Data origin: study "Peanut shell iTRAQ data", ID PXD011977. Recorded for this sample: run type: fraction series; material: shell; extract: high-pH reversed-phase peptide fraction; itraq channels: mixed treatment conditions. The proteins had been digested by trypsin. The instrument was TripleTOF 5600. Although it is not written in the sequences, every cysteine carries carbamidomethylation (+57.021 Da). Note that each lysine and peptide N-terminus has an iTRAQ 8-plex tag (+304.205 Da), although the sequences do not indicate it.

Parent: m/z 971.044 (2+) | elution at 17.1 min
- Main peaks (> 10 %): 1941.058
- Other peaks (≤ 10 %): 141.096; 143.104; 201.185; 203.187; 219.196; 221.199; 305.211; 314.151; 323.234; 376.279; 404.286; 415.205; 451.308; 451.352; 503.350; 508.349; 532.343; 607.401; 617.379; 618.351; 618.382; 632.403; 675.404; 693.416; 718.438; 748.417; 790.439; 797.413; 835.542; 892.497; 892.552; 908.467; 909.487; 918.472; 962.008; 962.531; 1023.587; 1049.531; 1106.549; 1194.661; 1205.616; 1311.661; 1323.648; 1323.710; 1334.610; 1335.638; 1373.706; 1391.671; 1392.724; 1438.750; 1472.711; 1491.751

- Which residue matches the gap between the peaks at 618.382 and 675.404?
  The match is glycine (G): gap 57.022, residue mass 57.021.

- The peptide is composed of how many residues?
  A total of 13 residues.

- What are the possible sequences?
  VVDGNEMGVEGVK
Chance of being right: 99%

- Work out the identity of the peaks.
  376.279 -> a1, 404.286 -> b1, 503.350 -> b2, 607.401 -> y3, 618.382 -> b3, 675.404 -> b4, 718.438 -> y4-H2O, 892.552 -> y6, 918.472 -> b6, 962.008 -> p-H2O++, 962.531 -> p-NH3++, 1023.587 -> y7, 1049.531 -> b7, 1106.549 -> b8, 1205.616 -> b9, 1323.710 -> y10, 1391.671 -> b11, 1438.750 -> y11, 1472.711 -> b12-H2O, 1941.058 -> p

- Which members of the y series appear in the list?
  y3, y6, y7, y10 and y11.

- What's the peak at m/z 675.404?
  The m/z 675.404 peak is b4, meaning the first 4 residues (VVDG), charge 1+.

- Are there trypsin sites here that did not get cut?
  Count: 0.